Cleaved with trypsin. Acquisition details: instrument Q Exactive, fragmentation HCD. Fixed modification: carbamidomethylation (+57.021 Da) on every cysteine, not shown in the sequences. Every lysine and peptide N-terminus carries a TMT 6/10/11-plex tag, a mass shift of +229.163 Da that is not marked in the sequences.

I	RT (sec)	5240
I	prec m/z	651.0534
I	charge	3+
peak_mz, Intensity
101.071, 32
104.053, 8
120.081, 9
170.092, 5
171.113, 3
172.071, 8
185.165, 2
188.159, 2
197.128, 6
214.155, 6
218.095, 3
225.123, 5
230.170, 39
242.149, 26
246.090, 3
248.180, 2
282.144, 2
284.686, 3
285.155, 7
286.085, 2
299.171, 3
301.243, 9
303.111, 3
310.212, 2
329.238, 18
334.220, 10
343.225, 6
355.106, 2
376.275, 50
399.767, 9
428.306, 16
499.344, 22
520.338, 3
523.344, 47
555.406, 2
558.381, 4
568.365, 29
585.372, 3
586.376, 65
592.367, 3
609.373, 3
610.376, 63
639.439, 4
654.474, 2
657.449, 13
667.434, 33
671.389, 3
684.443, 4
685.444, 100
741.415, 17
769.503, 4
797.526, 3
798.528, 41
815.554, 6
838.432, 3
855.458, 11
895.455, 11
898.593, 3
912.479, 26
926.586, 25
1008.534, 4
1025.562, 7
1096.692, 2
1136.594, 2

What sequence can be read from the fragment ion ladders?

A neutral mass of 1950.138 Da follows from the precursor at m/z 651.0534 with charge 3+.

Reading from the C-terminal end, the y series starts at water plus a proton (19.018):
y1 376.275: +357.257 = K(+229.16)
y2 523.344: +147.069 = F
y3 610.376: +87.032 = S
y4 741.415: +131.039 = M
y5 855.458: +114.043 = N
y6 912.479: +57.021 = G
y7 1025.562: +113.083 = L/I
What remains between the final y ion and the whole peptide (MH+)? 925.58 = a gap, not read here

Start at 1.007 (a proton) and follow the b series from the N-terminus:
b1 329.238: +328.231 = V with the terminal +229.16
b2 428.306: +99.068 = V
b3 499.344: +71.038 = A
b4 586.376: +87.032 = S
b5 685.444: +99.068 = V
b6 798.528: +113.084 = L/I
b7 926.586: +128.058 = Q
b9 1096.692: +170.106 = tentatively A + V, or G + L/I, order unknown

Matched peptide: VVASVLQLGNMSFK. Calculated mass: 1950.138 Da. Telling L from I takes more than these masses.

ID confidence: near certain
Assigned peaks: 101.071 immonium Q, 104.053 immonium M, 120.081 immonium F, 171.113 internal-VA, 172.071 internal-GN, 214.155 internal-LQ-CO, 218.095 internal-NM-CO, 230.170 cleaved tag, 242.149 internal-LQ, 246.090 internal-NM, 285.155 internal-LGN, 299.171 internal-QLG, 301.243 a1, 303.111 internal-GNM, 329.238 b1, 376.275 y1, 428.306 b2, 499.344 b3, 523.344 y2, 558.381 a4, 568.365 b4-H2O, 586.376 b4, 592.367 y3-H2O, 610.376 y3, 657.449 a5, 667.434 b5-H2O, 685.444 b5, 741.415 y4, 798.528 b6, 838.432 y5-NH3, 855.458 y5, 895.455 y6-NH3, 898.593 a7, 912.479 y6, 926.586 b7, 1008.534 y7-NH3, 1025.562 y7, 1096.692 b9, 1136.594 y8-NH3